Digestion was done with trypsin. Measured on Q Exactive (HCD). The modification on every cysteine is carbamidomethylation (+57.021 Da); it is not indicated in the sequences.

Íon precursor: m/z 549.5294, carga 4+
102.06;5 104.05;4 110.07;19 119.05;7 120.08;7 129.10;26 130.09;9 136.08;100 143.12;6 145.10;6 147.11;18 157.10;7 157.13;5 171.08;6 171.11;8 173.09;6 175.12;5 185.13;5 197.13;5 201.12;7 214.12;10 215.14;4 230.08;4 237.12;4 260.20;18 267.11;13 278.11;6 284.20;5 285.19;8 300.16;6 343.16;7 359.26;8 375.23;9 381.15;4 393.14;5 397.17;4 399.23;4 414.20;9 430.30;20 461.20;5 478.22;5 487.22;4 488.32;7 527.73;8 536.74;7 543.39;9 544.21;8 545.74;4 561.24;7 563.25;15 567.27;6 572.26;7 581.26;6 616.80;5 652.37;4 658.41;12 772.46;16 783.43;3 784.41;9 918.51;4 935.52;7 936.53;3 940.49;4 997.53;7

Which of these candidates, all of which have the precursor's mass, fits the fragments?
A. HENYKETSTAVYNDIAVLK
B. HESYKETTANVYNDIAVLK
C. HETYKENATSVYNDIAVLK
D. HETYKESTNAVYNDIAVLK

Answer: A
The matched b and y ions number 13 for A, 10 for B, 11 for C and 11 for D.

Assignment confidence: confident, 99%
Ions assigned:
147.11 y1
260.20 y2
359.26 y3
430.30 y4
543.39 y5
658.41 y6
772.46 y7
935.52 y8
267.11 b2
381.15 b3
544.21 b4
545.74 b9^2
581.26 b10^2
129.10 y1-H2O
130.09 y1-NH3
536.74 b9-H2O^2
572.26 b10-H2O^2
143.12 int. AV-CO
145.10 int. TA-CO
157.13 int. IA-CO
171.11 int. AV
173.09 int. TA
185.13 int. IA
230.08 int. ND
278.11 int. NY
284.20 int. IAV
300.16 int. DIA
343.16 int. NDI
393.14 int. YND
399.23 int. DIAV
414.20 int. NDIA
102.06 imm(E)
110.07 imm(H)
136.08 imm(Y)